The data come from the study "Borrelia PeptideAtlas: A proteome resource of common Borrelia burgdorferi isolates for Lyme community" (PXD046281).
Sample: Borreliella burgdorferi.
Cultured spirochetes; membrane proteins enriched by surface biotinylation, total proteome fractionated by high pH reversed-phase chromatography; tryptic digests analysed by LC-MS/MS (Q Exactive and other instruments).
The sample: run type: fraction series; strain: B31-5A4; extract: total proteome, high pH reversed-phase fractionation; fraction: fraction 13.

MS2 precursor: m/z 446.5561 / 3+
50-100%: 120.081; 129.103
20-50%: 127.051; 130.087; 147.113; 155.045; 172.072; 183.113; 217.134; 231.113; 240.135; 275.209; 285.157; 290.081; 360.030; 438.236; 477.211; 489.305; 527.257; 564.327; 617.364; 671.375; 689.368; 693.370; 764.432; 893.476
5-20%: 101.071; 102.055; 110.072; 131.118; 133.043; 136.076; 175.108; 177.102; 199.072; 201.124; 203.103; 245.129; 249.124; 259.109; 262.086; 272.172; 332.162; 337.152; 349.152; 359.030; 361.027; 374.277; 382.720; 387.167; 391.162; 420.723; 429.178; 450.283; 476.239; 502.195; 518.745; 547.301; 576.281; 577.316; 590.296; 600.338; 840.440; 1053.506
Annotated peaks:
ion	m/z
y1-H2O	129.103
imm F	120.081
y6	764.432
b2	172.072
y1	147.113
y7	893.476
y1-NH3	130.087
y7-H2O^2	438.236
y4	489.305
y2	275.209
b3	285.157
b2-NH3	155.045
y8^2	527.257
y5	617.364
y3	374.277
imm E	102.055
y5-NH3	600.338
y8	1053.506
imm C(cam)	133.043
y6^2	382.720
y8-NH3^2	518.745
imm Q	101.071
int. FQD	391.162
Best candidate: GNLC[+57.0215]EFQDVKK
Est. probability: 0.99
Other contenders: none close
Modifications: carbamidomethylation on C4; Elemental formula: C57H92N16O19S; Monoisotopic mass: 1336.6445 Da; Matched intensity: 49%; Cleavages seen: 9 of 10; Measured neutral mass: 1336.646 Da